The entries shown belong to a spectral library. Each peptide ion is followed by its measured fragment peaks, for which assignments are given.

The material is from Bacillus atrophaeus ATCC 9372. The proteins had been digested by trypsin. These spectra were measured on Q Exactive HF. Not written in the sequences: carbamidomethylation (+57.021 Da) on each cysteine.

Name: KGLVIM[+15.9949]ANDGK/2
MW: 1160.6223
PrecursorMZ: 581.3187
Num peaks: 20
84.081 100 imm(K-NH3)
86.097 20 imm(L/I)
86.950 17
98.759 17
117.014 17
129.102 75 y1-H2O
147.111 21 y1
165.866 18
204.135 30 y2
366.128 19
419.684 18
504.248 27 y5
549.321 55 p-CH4SO^2
549.813 23
710.151 21
764.355 22 y7
863.442 20 y8
908.809 20
958.497 20 b9
1033.536 22 y10
Estimated confidence: confident

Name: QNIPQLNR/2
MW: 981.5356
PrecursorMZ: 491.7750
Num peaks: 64
70.066 37 imm(P)
72.081 7
74.061 6
83.061 3
84.045 9 imm(Q-NH3)
84.081 13
86.097 51 imm(L/I)
87.055 4 imm(N)
101.071 9 a1
110.072 5
115.087 4
120.081 11
129.102 13
130.086 6
136.076 21
147.113 9
157.098 3
175.119 10 y1
185.092 4
185.165 3
197.102 4
198.087 5
209.055 3
225.098 27 b2-H2O
226.081 13 b2-NH3
226.119 7 PQ internal
233.128 4
243.108 27 b2
258.144 3
259.147 6
276.155 5
289.162 7 y2
294.144 6
305.669 5 y5-NH3^2
306.167 3
311.170 10
314.182 25 y5^2
338.181 13 b3-H2O
356.192 9 b3
360.198 4
361.456 3
378.925 3
384.704 3
385.211 4
402.246 6 y3
410.208 17
454.900 6
467.336 3
472.909 4
474.258 4
482.770 24 p-H2O^2
488.258 7
509.157 3
530.301 11 y4
563.303 5
580.801 4
610.327 7 y5-NH3
627.357 100 y5
635.322 5
650.844 4
692.334 4
722.361 17
740.439 11 y6
819.409 3
Estimated confidence: confident

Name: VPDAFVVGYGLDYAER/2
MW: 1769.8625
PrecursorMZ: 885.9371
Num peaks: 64
129.102 10
136.075 11 imm(Y)
147.113 3
169.133 7 a2
175.119 13 y1
197.128 5 b2
201.123 2
204.134 3
213.086 18 PD internal
215.140 3
219.113 4 AF internal
247.144 3 FV internal
284.123 39 PDA internal
301.151 3
312.155 15 b3
315.167 4
318.180 6 AFV internal
334.138 4 DAF internal
355.196 11 a4
375.198 4 y3
383.192 19 b4
385.189 4
403.196 13
412.221 4
417.251 3 AFVV internal
429.246 2
431.191 34 PDAF internal
433.208 2 DAFV internal
437.241 3
459.232 5
485.244 3
502.265 36 a5
512.254 4 b5-H2O
530.260 50 b5
538.261 28 y4
540.275 3
543.315 3
584.312 5
601.333 20 a6
611.319 3 b6-H2O
629.327 26 b6
653.290 5 y5
686.351 3
690.335 3
700.398 3 a7
728.393 7 b7
736.362 3
766.374 4 y6
807.378 3
823.395 25 y7
836.403 4 y15^2
869.433 3
879.783 3
986.454 23 y8
988.486 3
1026.453 4 y9-NH3
1043.477 100 y9
1142.546 88 y10
1241.613 41 y11
1374.686 3
1388.677 22 y12
1459.719 8 y13
1574.734 12 y14
1671.787 3 y15
Estimated confidence: confident